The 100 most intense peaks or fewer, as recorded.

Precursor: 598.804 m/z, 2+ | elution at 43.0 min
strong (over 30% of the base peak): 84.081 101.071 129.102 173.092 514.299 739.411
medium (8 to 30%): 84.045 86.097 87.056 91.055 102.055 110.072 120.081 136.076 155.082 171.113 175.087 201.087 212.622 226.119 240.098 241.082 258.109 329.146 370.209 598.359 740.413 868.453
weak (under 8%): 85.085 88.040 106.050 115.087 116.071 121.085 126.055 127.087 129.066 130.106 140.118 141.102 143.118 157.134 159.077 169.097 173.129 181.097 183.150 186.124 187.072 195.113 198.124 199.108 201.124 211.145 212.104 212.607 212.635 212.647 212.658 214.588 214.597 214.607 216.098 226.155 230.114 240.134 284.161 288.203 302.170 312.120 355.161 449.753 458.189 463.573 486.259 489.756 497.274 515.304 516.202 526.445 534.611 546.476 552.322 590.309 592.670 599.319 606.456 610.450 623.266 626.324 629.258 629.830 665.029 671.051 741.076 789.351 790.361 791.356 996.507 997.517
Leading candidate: AEQEPQPERL
Match probability: 99%
Mods: none
Elemental formula: C50H81N15O19
Matched intensity: 36%
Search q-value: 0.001
Taxon: Homo sapiens
Order not fixed by the main ion series: A1-E2, P5-Q6, P7-E8, R9-L10
Assigned peaks:
739.411: y6
101.071: imm(Q)
514.299: y4
173.092: a2
86.097: imm(L/I)
201.087: b2
740.413: y6 isotope
84.045: imm(E-H2O)
370.209: y6++
329.146: b3
102.055: imm(E)
868.453: y7
288.203: y2
996.507: y8
489.756: y8-H2O++
997.517: y8 isotope
458.189: b4
515.304: y4 isotope
312.120: b3-NH3
497.274: y4-NH3
355.161: internal QEP

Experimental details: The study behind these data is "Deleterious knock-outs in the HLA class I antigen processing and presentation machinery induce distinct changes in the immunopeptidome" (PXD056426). Species of origin: Homo sapiens. Protease treatment was omitted before the peptides were measured. Setup: Q Exactive HF, HCD.